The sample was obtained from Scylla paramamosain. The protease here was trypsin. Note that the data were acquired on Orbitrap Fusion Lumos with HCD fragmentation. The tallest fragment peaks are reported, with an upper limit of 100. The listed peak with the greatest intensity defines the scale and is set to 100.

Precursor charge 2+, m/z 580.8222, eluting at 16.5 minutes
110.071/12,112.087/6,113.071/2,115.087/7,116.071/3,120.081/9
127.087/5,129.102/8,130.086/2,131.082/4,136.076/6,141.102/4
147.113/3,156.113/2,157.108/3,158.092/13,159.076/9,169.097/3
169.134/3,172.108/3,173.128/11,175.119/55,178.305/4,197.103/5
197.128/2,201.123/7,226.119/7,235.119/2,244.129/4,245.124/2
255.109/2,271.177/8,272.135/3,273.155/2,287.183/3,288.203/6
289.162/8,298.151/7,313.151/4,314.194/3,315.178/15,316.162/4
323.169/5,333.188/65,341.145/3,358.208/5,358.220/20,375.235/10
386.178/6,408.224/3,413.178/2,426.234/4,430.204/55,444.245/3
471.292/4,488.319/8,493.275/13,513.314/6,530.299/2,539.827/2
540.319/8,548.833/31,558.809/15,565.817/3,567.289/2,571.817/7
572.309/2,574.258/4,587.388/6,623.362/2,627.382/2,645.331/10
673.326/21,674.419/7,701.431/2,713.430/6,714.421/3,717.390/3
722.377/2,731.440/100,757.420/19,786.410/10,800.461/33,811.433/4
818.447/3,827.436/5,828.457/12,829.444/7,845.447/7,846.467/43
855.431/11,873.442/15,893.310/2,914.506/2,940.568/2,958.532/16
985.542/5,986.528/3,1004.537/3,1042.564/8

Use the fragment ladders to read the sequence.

With m/z 580.8222 and charge 2+, the precursor has a neutral mass of 1159.630 Da.

Beginning at water plus a proton (19.018), read the y ions from the C-terminus:
y1 175.119: +156.101 = R
y2 288.203: +113.084 = L/I
y3 375.235: +87.032 = S
y4 488.319: +113.084 = L/I
y5 587.388: +99.069 = V
y6 674.419: +87.031 = S
y7 731.440: +57.021 = G
y8 846.467: +115.027 = D
The whole peptide (MH+) lies 314.17 above the last y ion, matching a gap (could be K + W, in either order)

Here is the b series, read from the N-terminus and starting from a proton (1.007):
b2 159.076: +158.069 = a gap (could be A + S, or G + T, in either order)
b3 315.178: +156.102 = R
b4 430.204: +115.026 = D
b6 574.258: +144.054 = a gap (could be G + S, in either order)
b7 673.326: +99.068 = V
b8 786.410: +113.084 = L/I
b9 873.442: +87.032 = S
b10 986.528: +113.086 = L/I
From the last b ion to the whole peptide (MH+, less water): 156.10 = R

Combined: [158.069]RDGSVLSLR. These steps give only the mass of each gap. Any L could be I.

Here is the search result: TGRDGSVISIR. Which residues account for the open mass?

Gap 158.069 -> TG (158.069)
Its calculated mass is 1159.631 Da, and the precursor gives 1159.630.

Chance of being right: 0.99
Identified fragments:
175.119  y1
288.203  y2
375.235  y3
488.319  y4
587.388  y5
674.419  y6
731.440  y7
846.467  y8
530.299  y10^2
159.076  b2
315.178  b3
430.204  b4
574.258  b6
673.326  b7
786.410  b8
873.442  b9
986.528  b10
157.108  y1-18
158.092  y1-17
271.177  y2-17
358.208  y3-17
471.292  y4-17
713.430  y7-18
714.421  y7-17
828.457  y8-18
829.444  y8-17
985.542  y9-17
493.275  y9-17^2
1042.564  y10-17
298.151  b3-17
413.178  b4-17
855.431  b9-18
131.082  a2
287.183  a3
645.331  a7
845.447  a9
958.532  a10
571.817  parent-18^2
572.309  parent-17^2
173.128  internal IS-28
201.123  internal IS
226.119  internal GSV-18
244.129  internal GSV
272.135  internal RD
386.178  internal GRDG
112.087  R-17 immonium